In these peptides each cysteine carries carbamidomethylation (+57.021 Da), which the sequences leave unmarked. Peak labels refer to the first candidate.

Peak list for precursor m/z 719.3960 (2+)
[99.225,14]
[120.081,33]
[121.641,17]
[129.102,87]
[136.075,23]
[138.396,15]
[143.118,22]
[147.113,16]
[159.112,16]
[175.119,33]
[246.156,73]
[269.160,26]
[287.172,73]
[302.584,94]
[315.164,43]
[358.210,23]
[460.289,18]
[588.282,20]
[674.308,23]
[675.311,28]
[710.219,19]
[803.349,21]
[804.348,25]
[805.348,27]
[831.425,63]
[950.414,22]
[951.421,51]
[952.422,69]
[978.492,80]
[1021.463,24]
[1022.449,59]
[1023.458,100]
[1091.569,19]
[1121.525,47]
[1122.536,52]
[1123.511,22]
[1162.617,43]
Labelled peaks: [(175.119, "y1+ +R"), (831.425, "y8+"), (978.492, "y9+ +F"), (1091.569, "y10+ +I"), (1162.617, "y11+ +A"), (460.289, "b4+"), (120.081, "immonium F")]
Potential peptides:
1) KFAIFGSPISQSR (prob. 90%)
Precursor mass error: -0.1 ppm
Cleavages seen: 5 of 12
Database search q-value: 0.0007
Protein match: Pentafunctional AROM polypeptide (ASPBRDRAFT_506980, A0A1L9UP61)
Species: Aspergillus brasiliensis
Stretches of unproven order: K1-F2, G6-S12
Likely also present: GSGIVAFESPEDAR, 2+, precursor 717.84. Ions: y2+ 246.156, b4+ 315.164, y6+ 674.308, y7+ 803.349, y8+ 950.414

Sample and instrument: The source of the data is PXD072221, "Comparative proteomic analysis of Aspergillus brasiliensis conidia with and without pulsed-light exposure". The specimen is from Aspergillus brasiliensis CBS 101740. Sample conditions: strain: CBS 101740; material: conidia; treatment: untreated control; dose: 0 J/cm2. The digestion used trypsin. Mass spectrometer: Q Exactive HF.